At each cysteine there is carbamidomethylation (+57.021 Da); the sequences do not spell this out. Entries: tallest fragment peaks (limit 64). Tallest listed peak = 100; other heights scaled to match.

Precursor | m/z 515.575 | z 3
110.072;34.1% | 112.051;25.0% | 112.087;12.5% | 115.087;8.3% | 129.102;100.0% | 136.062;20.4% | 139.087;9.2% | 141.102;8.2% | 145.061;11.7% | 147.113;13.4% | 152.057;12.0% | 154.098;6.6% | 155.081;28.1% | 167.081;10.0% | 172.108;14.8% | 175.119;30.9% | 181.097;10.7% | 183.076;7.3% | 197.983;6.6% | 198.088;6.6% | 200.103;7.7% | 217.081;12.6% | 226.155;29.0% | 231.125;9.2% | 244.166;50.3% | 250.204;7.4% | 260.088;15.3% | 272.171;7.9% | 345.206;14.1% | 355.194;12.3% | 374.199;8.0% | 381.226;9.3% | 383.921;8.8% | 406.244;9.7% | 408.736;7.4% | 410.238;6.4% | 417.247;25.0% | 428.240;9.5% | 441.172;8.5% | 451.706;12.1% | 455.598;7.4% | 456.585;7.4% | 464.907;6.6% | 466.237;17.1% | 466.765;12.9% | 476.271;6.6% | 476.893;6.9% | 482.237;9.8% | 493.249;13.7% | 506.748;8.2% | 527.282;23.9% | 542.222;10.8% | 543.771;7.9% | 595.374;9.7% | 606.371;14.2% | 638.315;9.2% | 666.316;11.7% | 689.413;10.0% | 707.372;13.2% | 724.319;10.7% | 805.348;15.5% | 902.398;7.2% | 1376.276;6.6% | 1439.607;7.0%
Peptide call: QASGDTPTT(+79.97)PKHPK 0.95
Mods: phosphorylation on T9 | Formula: C62H102N19O25P | Taxon: Homo sapiens | Residues the ladder does not order: Q1-A2, S3-D5, P7-T9, P10-K11
Peak labels:
- 110.072: Imm-H
- 129.102: y1-H2O
- 147.113: y1
- 172.108: a2
- 183.076: b2-NH3
- 200.103: b2
- 226.155: y2-H2O
- 244.166: y2
- 260.088: internal SGD
- 345.206: y6-H3PO4^2
- 381.226: y3
- 441.172: b5-H2O
- 493.249: y8^2
- 542.222: b6-H2O
- 543.771: y9^2
- 606.371: y5
- 689.413: y6-H3PO4

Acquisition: This one is from Homo sapiens. The sample: material: cultured cells (cell line). Tandem mass spectra were obtained on Q Exactive HF.